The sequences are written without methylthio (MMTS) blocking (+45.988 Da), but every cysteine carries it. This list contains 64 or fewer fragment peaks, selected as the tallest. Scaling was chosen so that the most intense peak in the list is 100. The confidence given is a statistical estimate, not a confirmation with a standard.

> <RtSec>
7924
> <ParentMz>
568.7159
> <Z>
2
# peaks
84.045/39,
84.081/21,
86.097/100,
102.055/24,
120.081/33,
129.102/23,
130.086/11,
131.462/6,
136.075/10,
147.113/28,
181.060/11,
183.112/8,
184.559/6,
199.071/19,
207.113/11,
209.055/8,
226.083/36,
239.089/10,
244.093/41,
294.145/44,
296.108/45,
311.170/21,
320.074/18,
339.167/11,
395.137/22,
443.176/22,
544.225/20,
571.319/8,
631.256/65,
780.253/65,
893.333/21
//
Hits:
* ENLCSTFCK, very high, 99%
Formula: C45H73N11O15S4 | Mass error: +0.2 ppm | Intensity explained: 75% | Backbone bonds with an ion: 7 of 8 | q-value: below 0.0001 | Protein's organism: Bos taurus
Peak annotations: immonium E-H2O (84.045) | immonium K-NH3 (84.081) | immonium L/I (86.097) | a1+ (102.055) | immonium F (120.081) | y1-H2O+ (129.102) | y1-NH3+ (130.086) | y1+ (147.113) | b2-H2O+ (226.083) | b2+ (244.093) | y2+ (296.108) | b3-H2O+ (339.167) | y3+ (443.176) | y4+ (544.225) | y5+ (631.256) | y6+ (780.253) | y7+ (893.333)

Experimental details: The sample is from Homo sapiens. Experimental condition: strain: HEK293T; material: cells (anti-FLAG immunoprecipitate); treatment: empty vector control; time: 48 h after transfection; extract: glycine eluate, trypsin digest. Proteolytic enzyme: trypsin. Acquisition: HCD on Q Exactive.